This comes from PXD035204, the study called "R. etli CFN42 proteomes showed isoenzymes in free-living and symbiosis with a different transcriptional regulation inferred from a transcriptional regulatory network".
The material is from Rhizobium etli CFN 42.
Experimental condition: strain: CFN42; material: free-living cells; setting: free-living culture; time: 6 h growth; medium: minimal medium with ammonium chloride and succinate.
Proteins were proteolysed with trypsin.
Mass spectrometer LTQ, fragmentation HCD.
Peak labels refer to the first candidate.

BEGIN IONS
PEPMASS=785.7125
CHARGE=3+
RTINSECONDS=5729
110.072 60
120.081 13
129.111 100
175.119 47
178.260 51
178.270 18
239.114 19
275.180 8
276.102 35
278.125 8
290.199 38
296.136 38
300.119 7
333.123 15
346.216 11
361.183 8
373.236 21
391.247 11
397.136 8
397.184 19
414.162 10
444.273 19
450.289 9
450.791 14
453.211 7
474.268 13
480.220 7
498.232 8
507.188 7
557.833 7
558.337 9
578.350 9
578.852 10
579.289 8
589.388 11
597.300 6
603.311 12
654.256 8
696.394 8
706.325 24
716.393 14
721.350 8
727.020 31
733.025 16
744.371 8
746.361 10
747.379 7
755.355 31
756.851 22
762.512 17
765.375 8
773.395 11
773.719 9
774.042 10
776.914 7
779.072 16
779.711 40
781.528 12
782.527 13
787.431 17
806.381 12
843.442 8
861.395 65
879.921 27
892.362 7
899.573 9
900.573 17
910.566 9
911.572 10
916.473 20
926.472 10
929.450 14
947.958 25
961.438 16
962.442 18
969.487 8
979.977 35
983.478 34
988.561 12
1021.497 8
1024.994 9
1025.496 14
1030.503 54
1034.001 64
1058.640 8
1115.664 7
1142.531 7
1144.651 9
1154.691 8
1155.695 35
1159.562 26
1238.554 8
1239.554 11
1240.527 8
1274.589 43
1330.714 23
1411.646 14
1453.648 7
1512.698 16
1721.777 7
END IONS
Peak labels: 175.119 = y1+ +R; 361.183 = y3+ +AD; 474.268 = y4+ +L; 603.311 = y5+ +E; 716.393 = y6+ +L; 787.431 = y7+ +A; 916.473 = y8+ +E; 1159.562 = y10+ +QD; 1274.589 = y11+ +D; 1411.646 = y12+ +H; 706.325 = y12++; 1512.698 = y13+ +T; 756.851 = y13++; 806.381 = y14++ +V; 879.921 = y15++ +F; 929.450 = y16++ +V; 979.977 = y17++ +T; 1030.503 = y18++ +T; 733.025 = y19+++ +H; 296.136 = b3+ +TGH; 397.184 = b4+ +T; 498.232 = b5+ +T; 597.300 = b6+ +V; 744.371 = b7+ +F; 843.442 = b8+ +V; 1142.531 = y10-NH3+; 1021.497 = y18-H2O++; 278.125 = b3-H2O+; 480.220 = b5-H2O+; 579.289 = b6-H2O+; 926.472 = b9-H2O+; 779.711 = precursor-H2O+++; 453.211 = internal VTHD; 110.072 = H immonium; 120.081 = F immonium
Match: TGHTTVFVTHDQDEALELADR [99%]
Mods: none
Calculated monoisotopic mass: 2354.1139 Da
Precursor mass error: +0.8 ppm
Intensity explained: 38%
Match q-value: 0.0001
Protein match: Probable sulfate uptake ABC transporter, ATP-binding protein (RHE_PE00256, Q2K0P8)
Position in protein: 186-206
Taxon: Rhizobium etli
Observed mass: 2354.116 Da